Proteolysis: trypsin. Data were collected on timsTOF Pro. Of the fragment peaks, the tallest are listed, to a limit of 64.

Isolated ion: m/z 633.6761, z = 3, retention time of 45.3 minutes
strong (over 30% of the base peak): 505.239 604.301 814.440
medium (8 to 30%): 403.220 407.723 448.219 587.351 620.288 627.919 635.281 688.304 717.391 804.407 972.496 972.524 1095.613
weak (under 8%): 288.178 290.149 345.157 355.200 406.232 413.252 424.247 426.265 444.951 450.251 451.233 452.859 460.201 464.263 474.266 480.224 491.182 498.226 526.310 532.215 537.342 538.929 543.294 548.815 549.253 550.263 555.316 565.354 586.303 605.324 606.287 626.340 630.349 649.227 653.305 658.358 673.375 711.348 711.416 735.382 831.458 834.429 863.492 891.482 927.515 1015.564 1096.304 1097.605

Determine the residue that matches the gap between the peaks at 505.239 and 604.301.
The spacing of 99.062 matches valine (V), whose residue mass is 99.068.

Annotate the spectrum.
{"y4": 448.219, "y5": 505.239, "y6": 604.301, "y7": 717.391, "y8": 814.440, "y8 2+": 407.723, "y9": 927.515, "y9 2+": 464.263, "y11": 1095.613, "y15 2+": 711.416, "b5": 549.253, "b6": 620.288, "b8": 804.407, "b10": 972.496, "y6-H2O": 586.303, "b4-H2O": 460.201, "b5-NH3": 532.215}

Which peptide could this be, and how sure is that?
FAQMAALAPALPLVGGDTR, probability 0.99

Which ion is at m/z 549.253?
Ion: b5. m/z: 549.253. Corresponds to the first 5 residues (FAQMA), charge 1+.

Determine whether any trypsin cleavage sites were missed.
It has none.

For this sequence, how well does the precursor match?
Error in ppm: -1.0 (calculated m/z 633.6767).